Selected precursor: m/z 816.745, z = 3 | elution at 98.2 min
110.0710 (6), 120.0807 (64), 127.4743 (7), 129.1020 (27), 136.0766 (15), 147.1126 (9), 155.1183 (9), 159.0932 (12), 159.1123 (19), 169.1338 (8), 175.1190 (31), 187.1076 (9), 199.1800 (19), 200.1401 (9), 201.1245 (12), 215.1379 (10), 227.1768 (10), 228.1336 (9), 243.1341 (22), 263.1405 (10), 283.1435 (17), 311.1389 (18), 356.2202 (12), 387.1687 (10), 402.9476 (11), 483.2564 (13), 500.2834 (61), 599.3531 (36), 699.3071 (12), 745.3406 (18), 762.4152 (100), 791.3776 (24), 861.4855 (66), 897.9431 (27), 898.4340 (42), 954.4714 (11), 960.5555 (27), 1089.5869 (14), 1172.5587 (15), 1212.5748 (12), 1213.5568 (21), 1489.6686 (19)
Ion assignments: 175.12 [y1] | 500.28 [y4] | 599.35 [y5] | 762.42 [y6] | 861.49 [y7] | 960.56 [y8] | 1089.59 [y9] | 311.14 [b2] | 483.26 [y4-NH3] | 283.14 [a2] | 263.14 [VY internal] | 387.17 [PTGM internal] | 120.08 [imm F] | 136.08 [imm Y]
Candidates:
1) FYNC(+57.02)LKPTGMFEVVYVPLDR: 90%
Calculated monoisotopic mass: 2447.2018 Da | Backbone bonds with an ion: 8 of 19 | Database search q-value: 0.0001 | Protein: Thioredoxin family redox-active protein, putative (TGME49_289180, A0A125YMW5) | Organism: Toxoplasma gondii | Precursor neutral mass: 2447.213 Da

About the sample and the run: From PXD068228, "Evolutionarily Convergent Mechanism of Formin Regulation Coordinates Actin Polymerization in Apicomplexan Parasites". The sample originates from Toxoplasma gondii ME49. Recorded for this sample: strain: ME49; extract: in-gel tryptic digest. Digestion enzyme: trypsin. Instrument = Orbitrap Eclipse.